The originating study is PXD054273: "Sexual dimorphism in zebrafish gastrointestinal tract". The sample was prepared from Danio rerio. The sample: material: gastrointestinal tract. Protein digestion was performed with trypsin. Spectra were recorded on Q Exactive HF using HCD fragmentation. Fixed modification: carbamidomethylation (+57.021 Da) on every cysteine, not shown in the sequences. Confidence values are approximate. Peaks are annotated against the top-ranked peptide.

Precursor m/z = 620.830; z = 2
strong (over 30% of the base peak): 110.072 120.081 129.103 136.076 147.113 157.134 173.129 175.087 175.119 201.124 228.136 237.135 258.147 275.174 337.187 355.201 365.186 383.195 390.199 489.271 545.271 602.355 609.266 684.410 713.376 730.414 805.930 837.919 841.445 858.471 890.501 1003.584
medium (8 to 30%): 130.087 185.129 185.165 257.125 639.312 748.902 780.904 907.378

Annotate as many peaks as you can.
{"147.11": "y1 +K", "275.17": "y2 +Q", "390.20": "y3 +D", "489.27": "y4 +V", "602.36": "y5 +I", "730.41": "y6 +Q", "858.47": "y7 +Q", "383.20": "b4", "639.31": "b6 +QQ", "129.10": "y1-H2O", "130.09": "y1-NH3", "258.15": "y2-NH3", "841.45": "y7-NH3", "365.19": "b4-H2O", "355.20": "a4"}

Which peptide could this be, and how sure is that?
[Gln->pyro-Glu]-QATVQQIVDQK
Confidence: 0.99

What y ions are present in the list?
y1, y2, y3, y4, y5, y6 and y7.

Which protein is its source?
chitinase (chia.6, F1QJL0), residues 311 to 321.